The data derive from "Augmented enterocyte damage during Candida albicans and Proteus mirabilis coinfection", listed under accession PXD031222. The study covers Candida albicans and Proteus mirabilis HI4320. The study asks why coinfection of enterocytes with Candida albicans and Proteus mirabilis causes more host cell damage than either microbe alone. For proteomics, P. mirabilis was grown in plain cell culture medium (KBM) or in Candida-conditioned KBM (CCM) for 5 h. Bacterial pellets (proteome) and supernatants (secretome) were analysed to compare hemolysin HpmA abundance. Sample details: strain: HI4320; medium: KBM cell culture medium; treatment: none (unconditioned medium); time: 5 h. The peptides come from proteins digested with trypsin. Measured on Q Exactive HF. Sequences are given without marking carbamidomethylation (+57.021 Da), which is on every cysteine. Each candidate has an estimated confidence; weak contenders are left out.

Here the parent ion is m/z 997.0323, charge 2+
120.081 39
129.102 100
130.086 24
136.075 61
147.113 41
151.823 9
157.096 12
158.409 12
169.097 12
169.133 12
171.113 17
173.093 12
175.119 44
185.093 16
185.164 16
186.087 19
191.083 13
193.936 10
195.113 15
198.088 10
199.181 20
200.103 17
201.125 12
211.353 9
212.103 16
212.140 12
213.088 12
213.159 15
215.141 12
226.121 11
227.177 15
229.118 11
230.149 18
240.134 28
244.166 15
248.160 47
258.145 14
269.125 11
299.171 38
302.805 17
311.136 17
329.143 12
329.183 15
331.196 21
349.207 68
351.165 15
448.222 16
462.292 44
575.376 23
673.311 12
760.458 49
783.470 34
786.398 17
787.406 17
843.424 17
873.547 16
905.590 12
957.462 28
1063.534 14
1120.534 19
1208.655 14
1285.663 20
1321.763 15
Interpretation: KEAQSELGNYIGQLLTTK - high
Formula: C87H145N23O30
Calculated monoisotopic mass: 1992.0528 Da
Explained intensity: 63%
Precursor neutral mass: 1992.050 Da
Residues whose order the peaks leave open: K1-E2, Q4-E6, G12-Q13
Assigned peaks:
120.081 39 ?
129.102 100 y1-H2O+
130.086 24 y1-NH3+
136.075 61 Imm-Y
147.113 41 y1+
151.823 9 ?
157.096 12 ?
158.409 12 ?
169.097 12 ?
169.133 12 ?
171.113 17 internal-LG
173.093 12 ?
175.119 44 ?
185.093 16 ?
185.164 16 ?
186.087 19 internal-GQ
191.083 13 ?
193.936 10 ?
195.113 15 ?
198.088 10 ?
199.181 20 internal-LL-CO
200.103 17 internal-AQ
201.125 12 ?
211.353 9 ?
212.103 16 ?
212.140 12 ?
213.088 12 ?
213.159 15 ?
215.141 12 internal-LT
226.121 11 ?
227.177 15 internal-LL
229.118 11 ?
230.149 18 a2+
240.134 28 b2-H2O+
244.166 15 ?
248.160 47 y2+
258.145 14 b2+
269.125 11 ?
299.171 38 internal-IGQ
302.805 17 ?
311.136 17 internal-EAQ-H2O
329.143 12 internal-EAQ
329.183 15 b3+
331.196 21 y3-H2O+
349.207 68 y3+
351.165 15 ?
448.222 16 internal-LGNY
462.292 44 y4+
575.376 23 y5+
673.311 12 b6+
760.458 49 y7+
783.470 34 ?
786.398 17 b7+
787.406 17 b7+ isotope
843.424 17 b8+
873.547 16 y8+
905.590 12 ?
957.462 28 b9+
1063.534 14 ?
1120.534 19 b10+
1208.655 14 ?
1285.663 20 ?
1321.763 15 ?